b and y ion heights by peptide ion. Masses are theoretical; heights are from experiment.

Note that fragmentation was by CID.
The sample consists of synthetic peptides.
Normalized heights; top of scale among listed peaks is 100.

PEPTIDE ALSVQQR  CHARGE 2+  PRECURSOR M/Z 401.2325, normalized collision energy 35
175.119 14 y_1
185.128 30 b_2
272.160 13 b_3
303.178 6 y_2
309.172 18 y_5++
365.714 7 y_6++
371.229 6 b_4
431.236 18 y_3
499.287 3 b_5
530.305 8 y_4
617.337 100 y_5
627.346 4 b_6
730.421 1 y_6

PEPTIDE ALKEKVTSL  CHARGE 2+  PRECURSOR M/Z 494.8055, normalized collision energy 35
185.128 7 b_2
219.134 14 y_2
274.176 1 y_5++
313.223 3 b_3
320.182 6 y_3
385.742 6 b_7++
402.745 100 y_7++
419.250 4 y_4
429.258 11 b_8++
442.266 11 b_4
459.287 23 y_8++
547.345 13 y_5
570.361 6 b_5
669.429 13 b_6
676.388 43 y_6
770.477 14 b_7
804.483 35 y_7
857.509 4 b_8
917.567 1 y_8

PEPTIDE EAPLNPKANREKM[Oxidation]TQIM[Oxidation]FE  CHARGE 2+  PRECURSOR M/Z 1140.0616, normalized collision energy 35
411.224 1 b_4
442.164 4 y_3
525.267 5 b_5
555.248 5 y_4
594.767 1 y_9++
622.320 1 b_6
683.307 2 y_5
748.388 2 b_13++
750.414 1 b_7
765.358 1 y_12++
784.355 6 y_6
798.912 3 b_14++
821.452 7 b_8
829.405 4 y_13++
862.941 14 b_15++
919.483 57 b_16++
931.390 9 y_7
934.953 13 y_15++
935.495 9 b_9
991.495 1 y_16++
993.001 35 b_17++
1040.022 66 y_17++
1059.485 18 y_8
1066.535 100 b_18++
1091.596 24 b_10
1188.527 3 y_9
1220.638 14 b_11
1344.629 4 y_10
1348.733 26 b_12
1458.672 6 y_11
1495.769 9 b_13
1529.709 12 y_12
1596.816 3 b_14
1657.804 2 y_13
1724.875 5 b_15
1754.856 14 y_14
1837.959 3 b_16
1868.899 1 y_15
1981.983 1 y_16
1984.994 1 b_17

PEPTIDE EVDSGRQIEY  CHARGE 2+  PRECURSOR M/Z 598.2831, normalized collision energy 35
182.081 19 y_1
229.118 5 b_2
311.124 19 y_2
344.145 2 b_3
383.198 1 y_6++
424.208 4 y_3
426.714 4 y_7++
431.177 2 b_4
443.225 6 b_8++
484.228 14 y_8++
488.199 1 b_5
507.746 100 b_9++
533.762 1 y_9++
552.266 4 y_4
644.300 3 b_6
708.367 2 y_5
765.389 9 y_6
772.358 6 b_7
852.421 11 y_7
885.442 43 b_8
967.448 23 y_8
1014.485 29 b_9
1066.516 1 y_9